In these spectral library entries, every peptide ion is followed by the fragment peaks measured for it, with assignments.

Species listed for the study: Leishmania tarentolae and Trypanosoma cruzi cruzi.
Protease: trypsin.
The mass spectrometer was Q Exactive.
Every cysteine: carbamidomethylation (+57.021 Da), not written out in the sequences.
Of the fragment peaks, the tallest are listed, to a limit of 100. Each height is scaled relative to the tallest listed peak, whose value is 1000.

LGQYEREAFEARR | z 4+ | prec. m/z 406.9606
<pre>
* 120.081 -> 75 = Imm-F
* 136.076 -> 31 = Imm-Y
* 148.638 -> 25
* 169.061 -> 50
* 175.119 -> 106 = y1
* 186.087 -> 56 = int. GQ
* 201.632 -> 231 = y3++
* 210.025 -> 45
* 212.019 -> 43
* 247.107 -> 32
* 280.628 -> 26
* 301.527 -> 106
* 345.521 -> 33 = y8+++
* 358.414 -> 30
* 375.205 -> 99 = y6++
* 439.730 -> 41 = y7++
* 442.891 -> 98 = y10+++
* 473.897 -> 35
* 479.575 -> 63
* 479.903 -> 45
* 485.576 -> 95 = y11+++
* 492.906 -> 94
* 493.230 -> 39
* 498.906 -> 69
* 504.583 -> 1000 = y12+++
* 505.252 -> 169
* 509.261 -> 35 = y8-NH3++
* 514.280 -> 34
* 524.552 -> 31
* 531.300 -> 38 = y4
* 573.787 -> 49 = y9-NH3++
* 655.325 -> 172
* 663.839 -> 53
* 678.318 -> 32
* 1110.491 -> 42
* 1214.777 -> 30
</pre>
Probability: 99%